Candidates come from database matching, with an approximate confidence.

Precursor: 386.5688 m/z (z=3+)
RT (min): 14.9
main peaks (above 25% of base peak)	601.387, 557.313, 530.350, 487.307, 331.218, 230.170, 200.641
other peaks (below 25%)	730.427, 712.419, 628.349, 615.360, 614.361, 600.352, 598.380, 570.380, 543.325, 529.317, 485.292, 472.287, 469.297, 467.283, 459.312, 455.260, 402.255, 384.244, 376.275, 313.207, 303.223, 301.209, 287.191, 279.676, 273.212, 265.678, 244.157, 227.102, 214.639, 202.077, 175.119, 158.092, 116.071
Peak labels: 227.102 internal PE, 230.170 intact tag, 265.678 y3++, 303.223 a1, 331.218 b1, 376.275 y1, 459.312 y2, 529.317 a3, 530.350 y3, 557.313 b3, 600.352 a4, 601.387 y4, 628.349 b4, 712.419 y5-H2O, 730.427 y5
Sequence: [+229.1629]-TPEAAT[-18.0106]K[+229.1629]
Posterior probability: 0.90
Other candidates: n/a
Theoretical neutral mass: 1156.6858 Da
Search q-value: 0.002
Neutral mass: 1156.685 Da
Order not fixed by the main ion series: none

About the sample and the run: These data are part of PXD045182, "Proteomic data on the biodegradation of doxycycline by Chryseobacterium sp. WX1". The material is from Chryseobacterium sp. P567. Sample conditions: strain: WX1; material: cells; time: 24 h; medium: doxycycline degradation medium. Protease: trypsin. Mass spectrometer Orbitrap Exploris 480, fragmentation HCD.